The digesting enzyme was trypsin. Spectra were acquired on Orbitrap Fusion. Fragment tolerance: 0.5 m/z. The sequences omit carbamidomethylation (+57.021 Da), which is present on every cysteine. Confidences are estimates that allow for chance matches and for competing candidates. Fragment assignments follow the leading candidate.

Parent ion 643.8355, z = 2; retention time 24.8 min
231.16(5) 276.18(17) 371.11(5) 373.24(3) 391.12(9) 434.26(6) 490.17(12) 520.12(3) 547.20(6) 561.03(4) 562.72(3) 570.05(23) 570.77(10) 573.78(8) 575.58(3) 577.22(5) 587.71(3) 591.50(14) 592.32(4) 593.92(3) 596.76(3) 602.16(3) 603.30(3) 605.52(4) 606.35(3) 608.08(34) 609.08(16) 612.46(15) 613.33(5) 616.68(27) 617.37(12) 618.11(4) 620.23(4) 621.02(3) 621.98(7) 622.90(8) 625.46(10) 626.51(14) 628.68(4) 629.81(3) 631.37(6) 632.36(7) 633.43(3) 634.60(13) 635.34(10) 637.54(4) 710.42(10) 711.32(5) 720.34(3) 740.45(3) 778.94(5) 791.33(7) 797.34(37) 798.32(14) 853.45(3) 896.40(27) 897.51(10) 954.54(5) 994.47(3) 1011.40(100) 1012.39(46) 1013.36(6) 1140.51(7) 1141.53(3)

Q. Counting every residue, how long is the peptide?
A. 11 residues.

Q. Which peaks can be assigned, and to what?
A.
434.26 y4
547.20 y5
710.42 y6
797.34 y7
896.40 y8
1011.40 y9
391.12 b3
490.17 b4
577.22 b5
740.45 b6
853.45 b7
954.54 b8
1140.51 b10
373.24 b3-H2O
276.18 y2 or b2
570.77 b10^2+ or y10^2+
634.60 precursor-H2O^2+
711.32 y6 13C
798.32 y7 13C
897.51 y8 13C
1012.39 y9 13C
1141.53 b10 13C

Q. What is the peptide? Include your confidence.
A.
- FKDVSYITGEK	confident, 99%